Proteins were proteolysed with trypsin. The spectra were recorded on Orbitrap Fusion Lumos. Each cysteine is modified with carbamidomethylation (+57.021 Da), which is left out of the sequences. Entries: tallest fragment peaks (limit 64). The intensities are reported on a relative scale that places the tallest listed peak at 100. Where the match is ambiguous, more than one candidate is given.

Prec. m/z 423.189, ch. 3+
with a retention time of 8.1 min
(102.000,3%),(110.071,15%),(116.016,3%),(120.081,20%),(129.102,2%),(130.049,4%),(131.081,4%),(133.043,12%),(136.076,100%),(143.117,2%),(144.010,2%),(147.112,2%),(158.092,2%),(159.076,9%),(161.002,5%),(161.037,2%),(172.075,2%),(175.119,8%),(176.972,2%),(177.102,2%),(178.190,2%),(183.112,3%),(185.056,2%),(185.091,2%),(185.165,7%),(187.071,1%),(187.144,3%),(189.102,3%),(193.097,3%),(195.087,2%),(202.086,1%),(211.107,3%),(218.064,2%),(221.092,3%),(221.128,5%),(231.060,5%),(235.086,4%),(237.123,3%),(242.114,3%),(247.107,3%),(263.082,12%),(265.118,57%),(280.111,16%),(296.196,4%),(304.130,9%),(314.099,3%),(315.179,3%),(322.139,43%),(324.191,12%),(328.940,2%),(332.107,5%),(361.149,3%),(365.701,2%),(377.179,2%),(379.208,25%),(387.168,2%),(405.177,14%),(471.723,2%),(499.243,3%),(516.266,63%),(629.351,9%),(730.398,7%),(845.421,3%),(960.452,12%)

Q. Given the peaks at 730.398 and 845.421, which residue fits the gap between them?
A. The interval measures 115.023 and matches aspartate (D), residue mass 115.027.

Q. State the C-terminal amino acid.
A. Arginine, written R.

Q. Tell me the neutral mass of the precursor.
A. Evaluating 3 × (m/z − 1.00728) gives 1266.545 Da.

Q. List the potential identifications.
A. CFDDTIHGFR
Assignment confidence: 99%

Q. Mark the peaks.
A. imm. H at 110.071 | imm. F at 120.081 | a1 at 133.043 | y1-NH3 at 158.092 | y1 at 175.119 | a2 at 280.111 | int(DDT-H2O) at 314.099 | y5²⁺ at 315.179 | int(DDT) at 332.107 | y6²⁺ at 365.701 | y3 at 379.208 | y8-H2O²⁺ at 471.723 | y4-NH3 at 499.243 | y4 at 516.266 | y5 at 629.351 | y6 at 730.398 | y7 at 845.421 | y8 at 960.452

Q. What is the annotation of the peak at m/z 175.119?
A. The ion y1 gives the peak at m/z 175.119; it corresponds to the last residue (R), charge 1+.

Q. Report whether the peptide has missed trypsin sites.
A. None present.

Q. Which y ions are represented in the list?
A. y1, y3, y4, y5, y6, y7 and y8.